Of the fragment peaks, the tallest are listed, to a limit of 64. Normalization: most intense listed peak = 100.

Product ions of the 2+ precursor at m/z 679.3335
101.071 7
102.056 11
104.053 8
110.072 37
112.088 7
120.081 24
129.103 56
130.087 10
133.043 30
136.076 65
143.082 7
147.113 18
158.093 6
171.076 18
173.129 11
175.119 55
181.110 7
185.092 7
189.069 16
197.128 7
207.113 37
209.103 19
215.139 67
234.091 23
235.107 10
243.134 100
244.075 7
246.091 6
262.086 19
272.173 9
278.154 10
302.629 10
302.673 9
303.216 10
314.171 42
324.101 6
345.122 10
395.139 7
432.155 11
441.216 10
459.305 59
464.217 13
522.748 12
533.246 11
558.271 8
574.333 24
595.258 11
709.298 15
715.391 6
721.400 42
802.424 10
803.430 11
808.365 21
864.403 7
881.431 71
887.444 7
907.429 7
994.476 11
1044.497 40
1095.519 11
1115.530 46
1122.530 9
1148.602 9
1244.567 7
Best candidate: LEAYC(+57.02)FDGVKR (prob. 99%)
Modified residues: carbamidomethylation on C5; Molecular formula: C60H92N16O18S; Precursor error: +2.1 ppm; Backbone bonds with an ion: 9 of 10; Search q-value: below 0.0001; Protein match: Eukaryotic translation initiation factor 4C (EmuJ_000187500, A0A087W044); Protein's organism: Echinococcus multilocularis; Precursor neutral mass: 1356.652 Da; Order not shown by the fragments: G8-V9
Matched peaks:
m/z 102.056: immonium E
m/z 112.088: immonium R-NH3
m/z 120.081: immonium F
m/z 133.043: immonium C(cam)
m/z 136.076: immonium Y
m/z 158.093: y1-NH3+
m/z 175.119: y1+
m/z 207.113: internal-AY-CO
m/z 215.139: a2+
m/z 235.107: internal-AY
m/z 243.134: b2+
m/z 303.216: y2+
m/z 314.171: b3+
m/z 324.101: internal-YC(+57.02)
m/z 395.139: internal-AYC(+57.02)
m/z 441.216: y7++
m/z 459.305: y4+
m/z 522.748: y8++
m/z 558.271: y9++
m/z 574.333: y5+
m/z 721.400: y6+
m/z 864.403: y7-NH3+
m/z 881.431: y7+
m/z 1044.497: y8+
m/z 1115.530: y9+
m/z 1244.567: y10+

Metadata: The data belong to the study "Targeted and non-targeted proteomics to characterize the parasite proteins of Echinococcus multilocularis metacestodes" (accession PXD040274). The sample under study is from Echinococcus multilocularis. Proteins were digested with trypsin. The spectra were recorded with HCD fragmentation.